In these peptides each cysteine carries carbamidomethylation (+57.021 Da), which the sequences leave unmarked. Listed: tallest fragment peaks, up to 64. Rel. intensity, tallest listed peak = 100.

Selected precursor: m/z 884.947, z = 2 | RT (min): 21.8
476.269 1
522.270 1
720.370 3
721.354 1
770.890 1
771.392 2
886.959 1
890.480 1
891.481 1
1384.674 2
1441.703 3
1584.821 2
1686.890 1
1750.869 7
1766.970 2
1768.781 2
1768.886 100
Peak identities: y6 = 720.370, y8 = 890.480, y12 = 1384.674, y13 = 1441.703, y13²⁺ = 721.354, y14²⁺ = 770.890, b5 = 522.270, p = 1768.886
Interpretation: EVVGHGWNGLPVYADR
How sure: good
Competing matches: none found
Theoretical neutral mass: 1767.8693 Da
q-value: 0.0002
Residues whose order the peaks leave open: E1-V2, G6-N8, G9-L10, P11-R16

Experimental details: Proteolysis: trypsin. Spectrometer: timsTOF Pro.